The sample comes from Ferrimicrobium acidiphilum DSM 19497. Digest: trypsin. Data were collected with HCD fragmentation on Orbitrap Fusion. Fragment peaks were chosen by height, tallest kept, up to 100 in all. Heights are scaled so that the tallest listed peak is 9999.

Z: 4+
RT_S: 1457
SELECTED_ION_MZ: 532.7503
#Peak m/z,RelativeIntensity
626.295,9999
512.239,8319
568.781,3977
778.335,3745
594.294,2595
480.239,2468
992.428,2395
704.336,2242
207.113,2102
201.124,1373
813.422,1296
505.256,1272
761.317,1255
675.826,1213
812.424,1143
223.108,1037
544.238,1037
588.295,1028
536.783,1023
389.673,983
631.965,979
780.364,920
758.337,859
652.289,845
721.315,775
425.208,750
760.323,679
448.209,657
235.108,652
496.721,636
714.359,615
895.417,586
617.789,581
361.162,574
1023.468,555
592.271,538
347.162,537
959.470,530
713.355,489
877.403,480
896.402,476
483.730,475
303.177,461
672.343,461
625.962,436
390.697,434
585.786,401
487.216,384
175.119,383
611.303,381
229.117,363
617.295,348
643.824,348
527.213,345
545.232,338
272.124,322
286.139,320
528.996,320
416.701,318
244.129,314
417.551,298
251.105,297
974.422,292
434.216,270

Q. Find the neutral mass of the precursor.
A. Take the m/z, subtract 1.00728, multiply what remains by 4, and you get 2126.972 Da.

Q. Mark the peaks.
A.
* 175.119 = y1
* 201.124 = int DL-CO
* 207.113 = a2
* 229.117 = int DL
* 235.108 = b2
* 244.129 = int KD
* 272.124 = int GVD
* 286.139 = int EGV
* 303.177 = y2
* 361.162 = b6^2
* 389.673 = b7^2
* 390.697 = y6^2
* 434.216 = y3
* 448.209 = y7^2
* 480.239 = y9-CH4SO^2
* 483.730 = y8^2
* 487.216 = int KDNE
* 496.721 = b9^2
* 505.256 = y4
* 512.239 = y9^2
* 536.783 = y10-CH4SO^2
* 568.781 = y10^2
* 588.295 = y5-CH4SO
* 592.271 = b5
* 594.294 = y11-CH4SO^2
* 617.295 = b12^2
* 617.789 = y11-NH3^2
* 626.295 = y11^2
* 631.965 = y17^3
* 652.289 = y5
* 672.343 = y13-CH4SO^2
* 675.826 = y12^2
* 704.336 = y13^2
* 721.315 = b6
* 760.323 = b7-H2O
* 761.317 = b7-NH3
* 778.335 = b7
* 877.403 = b8
* 895.417 = y7
* 959.470 = y9-CH4SO
* 974.422 = b9-H2O
* 992.428 = b9
* 1023.468 = y9

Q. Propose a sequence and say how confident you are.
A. SFKDNEGVDLGADKM[Oxidation]AMQR
Confidence: firm

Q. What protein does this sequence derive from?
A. Chaperone protein DnaK (dnaK, A0A0D8FY77), residues 215 to 233.

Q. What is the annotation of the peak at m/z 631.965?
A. For m/z 631.965, the assignment is y17^3: the last 17 residues (KDNEGVDLGADKMAMQR), charge 3+.

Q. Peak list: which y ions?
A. y1, y2, y3, y4, y5, y6, y7, y8, y9, y10, y11, y12, y13 and y17.

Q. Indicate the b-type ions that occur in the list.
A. b2, b5, b6, b7, b8, b9 and b12.